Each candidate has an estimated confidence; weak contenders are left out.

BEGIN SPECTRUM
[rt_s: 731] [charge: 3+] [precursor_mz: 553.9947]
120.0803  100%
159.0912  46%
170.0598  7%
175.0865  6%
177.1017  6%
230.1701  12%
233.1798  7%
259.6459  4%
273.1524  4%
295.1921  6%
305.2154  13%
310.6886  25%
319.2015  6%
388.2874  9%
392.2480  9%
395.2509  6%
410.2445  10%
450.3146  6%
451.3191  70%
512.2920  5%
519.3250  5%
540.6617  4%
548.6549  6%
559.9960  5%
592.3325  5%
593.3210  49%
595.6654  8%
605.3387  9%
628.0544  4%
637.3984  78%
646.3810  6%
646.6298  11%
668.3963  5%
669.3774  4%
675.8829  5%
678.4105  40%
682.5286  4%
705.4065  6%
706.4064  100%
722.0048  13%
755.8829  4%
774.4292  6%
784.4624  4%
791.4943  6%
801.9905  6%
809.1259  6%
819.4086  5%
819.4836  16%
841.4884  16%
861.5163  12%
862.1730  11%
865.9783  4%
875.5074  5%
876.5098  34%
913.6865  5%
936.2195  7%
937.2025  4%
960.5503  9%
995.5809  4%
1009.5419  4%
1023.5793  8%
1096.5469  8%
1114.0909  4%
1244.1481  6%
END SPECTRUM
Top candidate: (tmtpro)-SSGGLLGFWK(tmtpro)
Estimated confidence: 0.99
Cleavages seen: 7 of 9
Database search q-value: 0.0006
From protein: Pleckstrin homology domain-containing family O member 2 (PLEKHO2, Q8TD55)
Location: 28-37
Residues whose order the peaks leave open: S2-G4
Identified fragments: 706.41 is b5 | 120.08 is imm(F) | 637.40 is y2 | 451.32 is y1 | 593.32 is b4 | 159.09 is imm(W) | 678.41 is a5 | 876.51 is b7 | 310.69 is y2-NH3^2 | 819.48 is b6 | 841.49 is y4 | 305.22 is cleaved tag | 392.25 is b1 | 1023.58 is b8 | 791.49 is a6 | 319.20 is y2^2 | 784.46 is y3 | 995.58 is a8

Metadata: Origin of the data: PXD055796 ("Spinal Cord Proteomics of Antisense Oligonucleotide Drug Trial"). Material from Homo sapiens was analysed. Sample details: run type: fraction series; material: spinal cord tissue; extract: high-pH reversed-phase peptide fraction; fraction: 43. Peptides were produced with trypsin as the protease. Tandem mass spectra were obtained on Orbitrap Astral by means of HCD fragmentation.